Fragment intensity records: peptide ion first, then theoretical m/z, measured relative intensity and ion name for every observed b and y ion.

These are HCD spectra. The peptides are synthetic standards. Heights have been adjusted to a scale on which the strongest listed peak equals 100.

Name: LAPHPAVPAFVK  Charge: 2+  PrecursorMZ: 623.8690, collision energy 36
147.113 26 y_1
185.128 3 b_2
246.181 14 y_2
282.181 2 b_3
393.250 6 y_3
414.753 3 y_8++
419.240 11 b_4
483.282 9 y_9++
516.293 1 b_5
531.808 3 y_10++
561.340 73 y_5
567.327 5 y_11++
587.330 2 b_6
660.408 9 y_6
686.398 17 b_7
731.445 7 y_7
828.498 100 y_8
854.488 18 b_9
965.557 5 y_9
1001.557 12 b_10
1062.609 2 y_10

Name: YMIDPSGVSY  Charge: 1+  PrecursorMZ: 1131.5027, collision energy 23
269.113 1 y_2
295.111 3 b_2
408.195 1 b_3
425.203 1 y_4
512.235 1 y_5
523.222 7 b_4
609.288 79 y_6
620.275 3 b_5
707.307 8 b_6
724.315 28 y_7
764.328 10 b_7
837.399 10 y_8
863.397 100 b_8
950.429 31 b_9
968.439 2 y_9

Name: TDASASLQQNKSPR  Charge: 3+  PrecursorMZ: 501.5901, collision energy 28
175.119 2 y_1
217.082 40 b_2
272.172 3 y_2
288.119 9 b_3
359.204 4 y_3
375.151 2 b_4
429.233 2 y_7++
446.188 1 b_5
485.775 5 y_8++
529.291 21 y_9++
564.810 34 y_10++
601.342 2 y_5
608.326 49 y_11++
643.844 100 y_12++
701.358 24 y_13++
729.400 3 y_6
857.459 3 y_7
1057.575 1 y_9

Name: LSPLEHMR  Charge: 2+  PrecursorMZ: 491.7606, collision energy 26
175.119 1 y_1
201.123 7 b_2
286.634 1 y_4++
298.176 1 b_3
306.159 1 y_2
343.176 1 y_5++
391.703 100 y_6++
411.260 1 b_4
435.219 16 y_7++
443.218 4 y_3
540.303 1 b_5
572.261 9 y_4
677.362 1 b_6
685.345 5 y_5
782.398 21 y_6
808.402 1 b_7
869.430 2 y_7

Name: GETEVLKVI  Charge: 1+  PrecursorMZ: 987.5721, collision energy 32
187.071 30 b_2
288.119 35 b_3
359.265 57 y_3
417.162 100 b_4
516.230 90 b_5
629.314 35 b_6
856.477 83 b_8

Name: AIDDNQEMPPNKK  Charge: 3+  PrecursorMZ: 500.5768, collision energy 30
147.113 7 y_1
185.128 19 b_2
275.208 3 y_2
292.182 6 y_5++
300.155 1 b_3
357.702 1 y_6++
389.251 1 y_3
415.182 1 b_4
486.303 13 y_4
543.274 16 y_9++
583.356 100 y_5
600.788 12 y_10++
657.284 3 b_6
658.301 86 y_11++
714.397 26 y_6
714.843 9 y_12++
786.326 3 b_7
843.439 15 y_7
971.498 4 y_8

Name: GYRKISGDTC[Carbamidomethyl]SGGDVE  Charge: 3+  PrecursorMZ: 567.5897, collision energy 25
148.060 39 y_1
247.129 6 y_2
377.193 1 b_3
439.230 1 b_8++
489.754 1 b_9++
569.769 4 b_10++
613.285 4 b_11++
618.372 1 b_5
641.796 4 b_12++
670.307 5 b_13++
727.820 100 b_14++
777.354 37 b_15++
877.453 1 b_8

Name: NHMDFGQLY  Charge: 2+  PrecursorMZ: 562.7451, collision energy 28
182.081 38 y_1
252.109 7 b_2
295.165 23 y_2
323.126 1 b_5++
351.637 9 b_6++
383.150 5 b_3
415.666 7 b_7++
472.208 2 b_8++
498.177 8 b_4
645.245 15 b_5
702.266 17 b_6
830.325 100 b_7
943.409 26 b_8

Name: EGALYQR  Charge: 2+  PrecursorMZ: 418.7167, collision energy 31
175.119 27 y_1
187.071 6 b_2
258.108 4 b_3
290.166 4 y_4++
303.178 38 y_2
466.241 100 y_3
579.325 33 y_4
650.362 12 y_5
707.383 13 y_6

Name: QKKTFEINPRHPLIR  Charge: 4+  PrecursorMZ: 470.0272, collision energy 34
175.119 92 y_1
249.674 99 y_4++
288.203 39 y_2
317.190 9 b_5++
318.203 5 y_5++
334.870 6 y_8+++
372.565 10 y_9+++
401.287 43 y_3
444.780 100 y_7++
464.602 8 y_11+++
498.340 40 y_4
501.801 97 y_8++
540.983 5 y_13+++
558.343 79 y_9++
622.865 51 y_10++
635.399 17 y_5
696.399 28 y_11++
746.923 29 y_12++

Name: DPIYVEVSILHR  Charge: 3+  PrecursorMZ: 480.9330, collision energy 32
156.593 4 y_2++
175.119 26 y_1
213.087 35 b_2
213.135 5 y_3++
269.677 6 y_4++
312.178 31 y_2
313.193 14 y_5++
326.171 25 b_3
362.727 8 y_6++
425.262 72 y_3
427.248 10 y_7++
476.782 14 y_8++
489.234 16 b_4
538.346 31 y_4
558.314 12 y_9++
588.303 15 b_5
614.856 4 y_10++
625.378 100 y_5
717.345 17 b_6
724.446 48 y_6
816.414 4 b_7
853.489 64 y_7
903.446 1 b_8
952.557 22 y_8
1115.621 4 y_9